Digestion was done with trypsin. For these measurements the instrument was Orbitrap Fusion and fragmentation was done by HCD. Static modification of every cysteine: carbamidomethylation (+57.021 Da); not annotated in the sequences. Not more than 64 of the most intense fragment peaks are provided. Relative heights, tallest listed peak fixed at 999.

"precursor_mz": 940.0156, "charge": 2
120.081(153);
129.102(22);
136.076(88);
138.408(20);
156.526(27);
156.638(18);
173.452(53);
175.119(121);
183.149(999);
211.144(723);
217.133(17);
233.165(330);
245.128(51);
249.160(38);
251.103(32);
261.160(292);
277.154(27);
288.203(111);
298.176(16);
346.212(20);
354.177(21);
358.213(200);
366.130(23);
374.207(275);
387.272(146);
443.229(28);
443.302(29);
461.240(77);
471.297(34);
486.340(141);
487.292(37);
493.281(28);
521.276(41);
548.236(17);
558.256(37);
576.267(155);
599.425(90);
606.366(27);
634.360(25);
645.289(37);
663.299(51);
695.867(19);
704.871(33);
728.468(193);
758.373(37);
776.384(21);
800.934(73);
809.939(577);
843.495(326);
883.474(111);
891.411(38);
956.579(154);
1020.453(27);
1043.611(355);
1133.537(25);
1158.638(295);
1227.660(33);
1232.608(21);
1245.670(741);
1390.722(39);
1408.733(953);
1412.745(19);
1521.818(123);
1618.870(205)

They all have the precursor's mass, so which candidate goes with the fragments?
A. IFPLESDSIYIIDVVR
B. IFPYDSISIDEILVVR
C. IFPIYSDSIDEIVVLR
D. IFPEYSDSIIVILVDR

Option: C; peptide: IFPIYSDSIDEIVVLR.

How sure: confident, 99%
Assignments: y1+ +R 175.119 | y2+ +L 288.203 | y3+ +V 387.272 | y4+ +V 486.340 | y5+ +I 599.425 | y6+ +E 728.468 | y7+ +D 843.495 | y8+ +I 956.579 | y9+ +S 1043.611 | y10+ +D 1158.638 | y11+ +S 1245.670 | y12+ +Y 1408.733 | y12++ 704.871 | y13+ +I 1521.818 | y14+ +P 1618.870 | y14++ 809.939 | y15++ +F 883.474 | b2+ +IF 261.160 | b3+ +P 358.213 | b4+ +I 471.297 | b5+ +Y 634.360 | y11-H2O+ 1227.660 | y12-H2O+ 1390.722 | y12-H2O++ 695.867 | y14-H2O++ 800.934 | a2+ 233.165 | a4+ 443.302 | a5+ 606.366 | int PI-CO 183.149 | int PI 211.144 | int FP-CO 217.133 | int FP 245.128 | int IY-CO 249.160 | int YS 251.103 | int IY 277.154 | int YSD 366.130 | int PIY 374.207 | int PIYS 461.240 | int FPIY 521.276 | int PIYSD 576.267 | int PIYSDS 663.299 | immonium F 120.081 | immonium Y 136.076